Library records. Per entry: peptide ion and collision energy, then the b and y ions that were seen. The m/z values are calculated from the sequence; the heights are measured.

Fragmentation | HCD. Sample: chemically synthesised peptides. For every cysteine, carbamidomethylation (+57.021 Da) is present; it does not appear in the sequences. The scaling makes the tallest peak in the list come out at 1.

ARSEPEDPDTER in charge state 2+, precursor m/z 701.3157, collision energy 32
(175.119 0.15) = y1
(228.146 0.04) = b2
(315.178 0.02) = b3
(405.209 0.29) = y3
(444.220 0.16) = b4
(479.709 0.02) = y8(2+)
(617.289 1.00) = y5
(670.315 0.05) = b6
(732.316 0.03) = y6
(785.342 0.96) = b7
(958.411 0.16) = y8
(997.422 0.16) = b9
(1087.454 0.02) = y9
(1174.486 0.06) = y10
(1227.512 0.03) = b11

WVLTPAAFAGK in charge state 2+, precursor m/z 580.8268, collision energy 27
(147.113 0.01) = y1
(204.134 0.02) = y2
(275.171 0.02) = y3
(286.155 0.43) = b2
(331.187 0.05) = y7(2+)
(399.239 0.07) = b3
(422.240 0.04) = y4
(493.277 0.02) = y5
(500.287 0.05) = b4
(564.314 0.01) = y6
(661.367 0.50) = y7
(762.414 0.33) = y8
(875.499 1.00) = y9
(974.567 0.12) = y10

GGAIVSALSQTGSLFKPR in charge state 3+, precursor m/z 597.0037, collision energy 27
(115.050 0.01) = b2
(186.087 0.14) = b3
(272.172 0.07) = y2
(299.171 0.24) = b4
(398.240 0.10) = b5
(400.267 0.03) = y3
(485.272 0.02) = b6
(517.293 0.03) = y9(2+)
(547.335 0.01) = y4
(556.309 0.01) = b7
(560.809 0.16) = y10(2+)
(617.351 0.19) = y11(2+)
(652.870 0.20) = y12(2+)
(696.386 0.94) = y13(2+)
(745.920 1.00) = y14(2+)
(802.462 0.09) = y15(2+)
(804.473 0.04) = y7
(905.520 0.07) = y8
(1033.579 0.03) = y9
(1120.611 0.04) = y10

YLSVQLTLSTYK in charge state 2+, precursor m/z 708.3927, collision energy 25
(147.113 0.03) = y1
(277.155 0.36) = b2
(310.176 0.03) = y2
(364.187 0.12) = b3
(411.224 0.04) = y3
(463.255 0.02) = b4
(477.269 0.04) = y8(2+)
(498.256 0.10) = y4
(570.319 0.03) = y10(2+)
(591.314 0.03) = b5
(611.340 0.06) = y5
(626.861 0.03) = y11(2+)
(704.398 0.03) = b6
(712.388 0.20) = y6
(825.472 0.24) = y7
(918.529 0.01) = b8
(953.530 0.46) = y8
(1052.599 0.15) = y9
(1139.631 1.00) = y10
(1252.715 0.05) = y11

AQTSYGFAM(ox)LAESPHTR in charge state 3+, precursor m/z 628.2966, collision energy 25
(175.119 0.03) = y1
(200.103 0.62) = b2
(255.643 0.02) = y4(2+)
(276.167 0.04) = y2
(299.159 0.03) = y5(2+)
(301.151 0.13) = b3
(363.680 0.02) = y6(2+)
(388.183 0.02) = b4
(399.199 0.04) = y7(2+)
(413.226 0.02) = y3
(455.741 0.03) = y8(2+)
(510.278 0.22) = y4
(529.258 0.06) = y9(2+)
(551.246 0.01) = b5
(564.777 0.09) = y10(2+)
(597.310 0.24) = y5
(608.267 0.01) = b6
(638.311 0.08) = y11(2+)
(666.822 0.37) = y12(2+)
(726.353 0.30) = y6
(748.354 0.29) = y13(2+)
(755.336 0.01) = b7
(791.870 0.37) = y14(2+)
(797.390 0.29) = y7
(826.373 0.01) = b8
(842.393 1.00) = y15(2+)
(910.474 0.14) = y8
(973.408 0.02) = b9
(1057.510 0.06) = y9
(1086.492 0.01) = b10
(1128.547 0.06) = y10
(1157.530 0.01) = b11
(1275.615 0.01) = y11
(1332.636 0.01) = y12

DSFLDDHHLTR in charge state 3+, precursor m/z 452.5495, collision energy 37
(175.119 1.00) = y1
(203.066 0.07) = b2
(263.658 0.19) = y4(2+)
(276.167 0.18) = y2
(332.188 0.31) = y5(2+)
(389.701 0.13) = y6(2+)
(447.215 0.23) = y7(2+)
(503.757 0.27) = y8(2+)
(526.310 0.77) = y4
(663.369 0.28) = y5
(778.395 0.12) = y6
(893.422 0.26) = y7

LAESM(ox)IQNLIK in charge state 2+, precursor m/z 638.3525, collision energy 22
(147.113 0.67) = y1
(185.128 0.89) = b2
(260.197 0.39) = y2
(314.171 0.48) = b3
(373.281 0.16) = y3
(401.203 0.14) = b4
(438.255 0.05) = y7(2+)
(481.771 0.12) = y8(2+)
(487.324 0.51) = y4
(546.292 0.88) = y9(2+)
(548.238 0.26) = b5
(581.810 0.51) = y10(2+)
(615.382 0.74) = y5
(661.323 0.25) = b6
(728.466 0.58) = y6
(789.381 0.20) = b7
(875.502 0.33) = y7
(903.424 0.09) = b8
(962.534 1.00) = y8
(1016.508 0.25) = b9
(1091.577 0.78) = y9
(1129.592 0.36) = b10
(1162.614 0.16) = y10

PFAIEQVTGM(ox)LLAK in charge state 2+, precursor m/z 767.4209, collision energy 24
(147.113 0.24) = y1
(218.150 0.30) = y2
(245.128 0.48) = b2
(316.166 1.00) = b3
(331.234 0.12) = y3
(429.250 0.47) = b4
(444.318 0.06) = y4
(558.292 0.43) = b5
(591.353 0.07) = y5
(609.842 0.06) = y11(2+)
(645.360 0.05) = y12(2+)
(648.375 0.35) = y6
(686.351 0.34) = b6
(718.895 0.12) = y13(2+)
(749.423 0.74) = y7
(785.419 0.38) = b7
(848.491 0.45) = y8
(886.467 0.15) = b8
(976.550 0.45) = y9
(1105.592 0.85) = y10
(1203.608 0.10) = b11
(1218.676 0.29) = y11
(1289.713 0.43) = y12
(1316.692 0.19) = b12

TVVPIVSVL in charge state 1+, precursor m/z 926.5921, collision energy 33
(201.123 0.65) = b2
(231.170 0.13) = y2
(300.192 0.34) = b3
(318.202 0.04) = y3
(397.245 1.00) = b4
(417.271 0.09) = y4
(510.329 0.25) = b5
(609.397 0.12) = b6
(627.408 0.39) = y6
(696.429 0.06) = b7
(726.476 0.04) = y7
(795.497 0.01) = b8